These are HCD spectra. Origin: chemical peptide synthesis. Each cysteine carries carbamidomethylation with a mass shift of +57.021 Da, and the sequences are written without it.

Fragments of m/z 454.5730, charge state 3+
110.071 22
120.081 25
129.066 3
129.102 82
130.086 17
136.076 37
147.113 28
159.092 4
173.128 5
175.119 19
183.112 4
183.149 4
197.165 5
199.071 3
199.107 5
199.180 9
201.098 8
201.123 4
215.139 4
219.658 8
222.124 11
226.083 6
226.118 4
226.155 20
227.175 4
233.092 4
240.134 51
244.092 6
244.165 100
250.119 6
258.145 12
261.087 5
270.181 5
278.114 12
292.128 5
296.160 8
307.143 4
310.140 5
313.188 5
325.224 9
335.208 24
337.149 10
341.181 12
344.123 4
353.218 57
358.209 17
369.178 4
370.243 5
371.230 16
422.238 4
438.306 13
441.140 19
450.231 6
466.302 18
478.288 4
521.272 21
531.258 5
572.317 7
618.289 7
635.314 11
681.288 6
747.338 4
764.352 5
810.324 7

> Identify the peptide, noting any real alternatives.
EKIINENYNPK
Certainty: very high

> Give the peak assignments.
y2	244.165
y1-18	129.102
b3-18	353.218
b2-18	240.134
Y immonium	136.076
y1	147.113
y4	521.272
y2-18	226.155
b4-18	466.302
y3	358.209
y1-17	130.086
b3	371.230
y3-17	341.181
internal-NY	278.114
b2	258.145
y5	635.314
internal-II-28	199.180
y5-17	618.289
internal-NE	244.092
internal-NE-18	226.083
internal-NY-28	250.119
y6	764.352
y6-17	747.338
internal-II	227.175

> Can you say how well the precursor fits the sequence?
theoretical_mz=454.5735; error=-1.1 ppm.

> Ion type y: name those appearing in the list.
y1, y2, y3, y4, y5 and y6.